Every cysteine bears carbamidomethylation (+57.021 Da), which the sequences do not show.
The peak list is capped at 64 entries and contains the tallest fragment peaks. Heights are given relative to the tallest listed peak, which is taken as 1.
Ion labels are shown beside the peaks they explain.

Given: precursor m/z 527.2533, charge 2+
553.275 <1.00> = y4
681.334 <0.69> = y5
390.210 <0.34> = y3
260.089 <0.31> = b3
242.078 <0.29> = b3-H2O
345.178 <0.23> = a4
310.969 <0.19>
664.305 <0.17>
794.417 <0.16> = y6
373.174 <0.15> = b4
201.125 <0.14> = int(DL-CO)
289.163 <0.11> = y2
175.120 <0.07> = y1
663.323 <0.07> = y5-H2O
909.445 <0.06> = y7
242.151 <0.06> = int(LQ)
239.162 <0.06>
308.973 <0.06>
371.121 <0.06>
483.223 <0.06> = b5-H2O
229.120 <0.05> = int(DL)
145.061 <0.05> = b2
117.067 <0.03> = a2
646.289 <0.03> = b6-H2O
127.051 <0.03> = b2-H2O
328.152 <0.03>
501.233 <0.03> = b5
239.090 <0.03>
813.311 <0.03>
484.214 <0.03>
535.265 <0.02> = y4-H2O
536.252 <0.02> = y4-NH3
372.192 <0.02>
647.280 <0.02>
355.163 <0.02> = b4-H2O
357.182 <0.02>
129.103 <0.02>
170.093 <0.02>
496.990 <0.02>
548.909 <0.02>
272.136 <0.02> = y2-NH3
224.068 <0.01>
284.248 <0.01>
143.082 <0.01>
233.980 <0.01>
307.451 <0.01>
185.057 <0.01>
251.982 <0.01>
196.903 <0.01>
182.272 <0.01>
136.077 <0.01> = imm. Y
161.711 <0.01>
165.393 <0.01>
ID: GSDLQYTNR [0.99]
Modified residues: none; Molecular formula: C43H68N14O17; Mass error: +3.2 ppm; Bonds covered: 7 of 8; Neutral mass: 1052.492 Da

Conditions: The biological material was derived from Homo sapiens. MS/MS fragmentation: HCD.